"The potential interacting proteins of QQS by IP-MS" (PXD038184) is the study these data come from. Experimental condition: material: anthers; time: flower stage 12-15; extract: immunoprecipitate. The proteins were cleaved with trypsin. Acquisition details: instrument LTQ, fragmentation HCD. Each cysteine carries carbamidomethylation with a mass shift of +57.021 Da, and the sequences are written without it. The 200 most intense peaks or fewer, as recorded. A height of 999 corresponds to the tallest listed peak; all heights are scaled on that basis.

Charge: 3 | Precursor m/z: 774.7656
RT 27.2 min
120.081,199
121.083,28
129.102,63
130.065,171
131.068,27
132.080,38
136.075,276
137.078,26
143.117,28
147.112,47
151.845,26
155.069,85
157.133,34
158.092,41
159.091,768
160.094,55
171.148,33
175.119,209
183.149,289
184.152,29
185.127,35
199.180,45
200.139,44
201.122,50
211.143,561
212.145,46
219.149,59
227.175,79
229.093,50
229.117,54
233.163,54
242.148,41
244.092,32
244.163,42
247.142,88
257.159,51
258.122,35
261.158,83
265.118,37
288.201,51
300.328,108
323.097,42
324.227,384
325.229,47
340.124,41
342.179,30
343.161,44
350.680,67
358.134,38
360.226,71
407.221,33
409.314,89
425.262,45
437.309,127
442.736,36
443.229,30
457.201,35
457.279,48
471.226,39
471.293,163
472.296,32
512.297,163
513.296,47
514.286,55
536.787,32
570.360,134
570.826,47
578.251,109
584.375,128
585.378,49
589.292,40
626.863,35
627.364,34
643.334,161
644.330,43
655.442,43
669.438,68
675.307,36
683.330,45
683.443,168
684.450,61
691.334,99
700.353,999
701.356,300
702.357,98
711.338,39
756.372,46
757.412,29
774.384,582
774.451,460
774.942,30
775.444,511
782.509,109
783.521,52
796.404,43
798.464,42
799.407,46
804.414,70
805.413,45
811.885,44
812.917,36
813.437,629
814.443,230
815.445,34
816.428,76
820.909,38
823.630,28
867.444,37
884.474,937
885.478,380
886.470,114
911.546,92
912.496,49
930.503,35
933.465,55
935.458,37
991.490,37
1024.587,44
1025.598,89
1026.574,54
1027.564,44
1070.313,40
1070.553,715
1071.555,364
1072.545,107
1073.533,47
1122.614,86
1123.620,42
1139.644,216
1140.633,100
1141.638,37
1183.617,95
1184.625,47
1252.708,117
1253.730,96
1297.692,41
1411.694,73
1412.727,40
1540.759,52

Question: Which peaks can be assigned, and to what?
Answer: 175.119 is y1; 288.201 is y2; 425.262 is y3; 512.297 is y4; 643.334 is y5; 700.353 is y6; 350.680 is y6 2+; 813.437 is y7; 407.221 is y7 2+; 884.474 is y8; 442.736 is y8 2+; 1070.553 is y9; 1183.617 is y10; 1297.692 is y11; 1411.694 is y12; 1540.759 is y13; 211.143 is b2; 324.227 is b3; 437.309 is b4; 584.375 is b5; 683.443 is b6; 782.509 is b7; 911.546 is b8; 1025.598 is b9; 1139.644 is b10; 1252.708 is b11; 158.092 is y1-NH3; 683.330 is y6-NH3; 796.404 is y7-NH3; 867.444 is y8-NH3; 1122.614 is b10-NH3; 183.149 is a2; 409.314 is a4; 157.133 is AI-CO internal; 185.127 is AI internal; 199.180 is II-CO internal; 201.122 is VE-CO internal; 219.149 is FV-CO internal; 227.175 is II internal; 229.093 is NN internal; 229.117 is VE internal; 233.163 is IF-CO internal; 242.148 is AIG internal; 244.092 is EN internal; 247.142 is FV internal; 258.122 is WA internal; 261.158 is IF internal; 340.124 is ENN-H2O internal; 342.179 is NNL internal; 343.161 is VEN internal; 358.134 is ENN internal; 360.226 is IFV internal; 457.201 is VENN internal; 471.293 is PIIF internal; 570.360 is PIIFV internal; 120.081 is immonium F; 159.091 is immonium W; 121.083 is immonium F isotope; 160.094 is immonium W isotope; 184.152 is a2 isotope; 212.145 is b2 isotope; 325.229 is b3 isotope; 472.296 is PIIF internal isotope; 585.378 is b5 isotope; 684.450 is b6 isotope; 701.356 is y6 isotope; 702.357 is y6 2nd isotope; 814.443 is y7 isotope; 815.445 is y7 2nd isotope; 885.478 is y8 isotope; 1071.555 is y9 isotope; 1123.620 is b10-NH3 isotope; 1184.625 is y10 isotope

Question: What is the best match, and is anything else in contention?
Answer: LPIIFVVENNLWAIGMSHLR [firm]

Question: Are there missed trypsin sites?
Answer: The peptide contains none.